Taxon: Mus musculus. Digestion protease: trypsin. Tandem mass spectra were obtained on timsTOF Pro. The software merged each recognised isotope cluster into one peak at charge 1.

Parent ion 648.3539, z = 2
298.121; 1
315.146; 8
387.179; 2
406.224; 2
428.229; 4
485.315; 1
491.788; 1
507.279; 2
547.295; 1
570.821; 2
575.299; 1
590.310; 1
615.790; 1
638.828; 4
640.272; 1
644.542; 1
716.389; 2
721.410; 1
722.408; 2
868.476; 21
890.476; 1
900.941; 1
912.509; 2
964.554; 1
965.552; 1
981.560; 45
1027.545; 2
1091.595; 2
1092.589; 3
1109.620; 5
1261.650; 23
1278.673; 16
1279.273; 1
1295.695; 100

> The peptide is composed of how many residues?
10 residues in total.

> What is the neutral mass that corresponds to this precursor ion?
By the relation M = (m/z − 1.00728) × 2, M is 1294.693 Da.

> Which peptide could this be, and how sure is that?
WQIFK[hydroxyisobutyryl]TSATK
Certainty: high, 90%
Competing matches: none found

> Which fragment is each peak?
298.121 [b2-NH3]; 315.146 [b2]; 428.229 [b3]; 507.279 [y5]; 575.299 [b4]; 721.410 [y6]; 868.476 [y7]; 890.476 [b6]; 981.560 [y8]; 1092.589 [y9-NH3]; 1109.620 [y9]; 1295.695 [parent]

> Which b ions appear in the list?
b2, b3, b4 and b6.

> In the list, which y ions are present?
y5, y6, y7, y8 and y9.

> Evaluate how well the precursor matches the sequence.
Expected m/z 648.3533; deviation +0.9 ppm.